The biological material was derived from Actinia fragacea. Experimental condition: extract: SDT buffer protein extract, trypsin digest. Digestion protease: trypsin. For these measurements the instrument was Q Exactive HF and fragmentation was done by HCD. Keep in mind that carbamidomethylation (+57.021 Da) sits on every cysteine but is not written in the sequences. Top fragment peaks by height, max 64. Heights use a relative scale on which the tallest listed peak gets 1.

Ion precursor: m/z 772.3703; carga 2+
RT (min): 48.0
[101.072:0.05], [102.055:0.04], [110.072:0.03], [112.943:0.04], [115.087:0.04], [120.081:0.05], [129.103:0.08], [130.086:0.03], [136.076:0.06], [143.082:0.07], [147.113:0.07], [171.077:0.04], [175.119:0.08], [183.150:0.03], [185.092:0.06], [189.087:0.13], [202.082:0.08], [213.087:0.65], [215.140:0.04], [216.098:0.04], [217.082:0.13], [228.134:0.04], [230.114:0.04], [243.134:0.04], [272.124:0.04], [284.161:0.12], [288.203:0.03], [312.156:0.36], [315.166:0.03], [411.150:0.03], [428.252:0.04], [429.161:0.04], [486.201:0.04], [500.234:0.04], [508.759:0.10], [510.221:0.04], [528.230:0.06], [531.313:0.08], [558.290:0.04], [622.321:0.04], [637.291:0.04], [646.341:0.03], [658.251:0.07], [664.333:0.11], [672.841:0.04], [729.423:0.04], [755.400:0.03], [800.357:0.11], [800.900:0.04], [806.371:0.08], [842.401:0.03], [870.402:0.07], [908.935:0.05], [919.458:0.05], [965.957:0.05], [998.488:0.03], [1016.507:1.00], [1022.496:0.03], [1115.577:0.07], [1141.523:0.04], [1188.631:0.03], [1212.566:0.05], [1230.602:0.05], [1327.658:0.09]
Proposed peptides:
  SEPDVPLCDGDLVK - 99%
Molecular formula: C65H106N16O25S
Monoisotopic mass: 1542.7236 Da
Precursor error: +1.6 ppm
Share of listed intensity explained: 67%
Backbone bonds with an ion: 9 of 13
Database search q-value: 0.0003
Source protein: Proliferation-associated protein 2G4-like (LOC116288113, A0A6P8HDR9)
Peak labels:
[101.072:0.05] = ?, [102.055:0.04] = imm E, [110.072:0.03] = ?, [112.943:0.04] = ?, [115.087:0.04] = ?, [120.081:0.05] = ?, [129.103:0.08] = y1-H2O, [130.086:0.03] = y1-NH3, [136.076:0.06] = ?, [143.082:0.07] = ?, [147.113:0.07] = y1, [171.077:0.04] = ?, [175.119:0.08] = ?, [183.150:0.03] = ?, [185.092:0.06] = internal PD-CO, [189.087:0.13] = a2, [202.082:0.08] = ?, [213.087:0.65] = internal PD, [215.140:0.04] = ?, [216.098:0.04] = ?, [217.082:0.13] = b2, [228.134:0.04] = ?, [230.114:0.04] = ?, [243.134:0.04] = ?, [272.124:0.04] = ?, [284.161:0.12] = ?, [288.203:0.03] = ?, [312.156:0.36] = internal PDV, [315.166:0.03] = ?, [411.150:0.03] = b4-H2O, [428.252:0.04] = ?, [429.161:0.04] = b4, [486.201:0.04] = internal PLCD, [500.234:0.04] = a5, [508.759:0.10] = y9^2+, [510.221:0.04] = b5-H2O, [528.230:0.06] = b5, [531.313:0.08] = y5, [558.290:0.04] = y10^2+, [622.321:0.04] = ?, [637.291:0.04] = ?, [646.341:0.03] = y6, [658.251:0.07] = internal PLCDGD, [664.333:0.11] = y12^2+, [672.841:0.04] = ?, [729.423:0.04] = ?, [755.400:0.03] = ?, [800.357:0.11] = ?, [800.900:0.04] = ?, [806.371:0.08] = y7, [842.401:0.03] = ?, [870.402:0.07] = ?, [908.935:0.05] = ?, [919.458:0.05] = y8, [965.957:0.05] = ?, [998.488:0.03] = ?, [1016.507:1.00] = y9, [1022.496:0.03] = ?, [1115.577:0.07] = y10, [1141.523:0.04] = ?, [1188.631:0.03] = ?, [1212.566:0.05] = ?, [1230.602:0.05] = y11, [1327.658:0.09] = y12